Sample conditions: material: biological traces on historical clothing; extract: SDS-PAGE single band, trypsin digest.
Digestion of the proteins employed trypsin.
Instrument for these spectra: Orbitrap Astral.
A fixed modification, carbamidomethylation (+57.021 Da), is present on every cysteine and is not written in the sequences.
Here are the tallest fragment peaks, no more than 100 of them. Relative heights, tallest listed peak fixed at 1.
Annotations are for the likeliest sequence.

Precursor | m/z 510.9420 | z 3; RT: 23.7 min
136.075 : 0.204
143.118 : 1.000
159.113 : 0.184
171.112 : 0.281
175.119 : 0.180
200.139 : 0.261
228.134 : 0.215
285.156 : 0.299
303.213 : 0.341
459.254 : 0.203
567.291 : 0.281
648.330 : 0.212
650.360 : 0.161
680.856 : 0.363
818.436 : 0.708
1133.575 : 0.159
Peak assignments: 175.12 = y1, 303.21 = y2, 648.33 = y5, 818.44 = y7, 459.25 = y8^2, 1133.58 = y10, 567.29 = y10^2, 680.86 = y12^2, 171.11 = b2, 285.16 = b3, 143.12 = a2, 200.14 = internal LN-CO, 228.13 = internal LN
Potential peptides: {"GLNLESVGLETDKR": "99%"}
PTMs: none | Molecular formula: C64H111N19O24 | Bond coverage: 8 of 13 | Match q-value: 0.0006 | Stretches of unproven order: G1-L2, E5-S6, G8-L9, E10-D12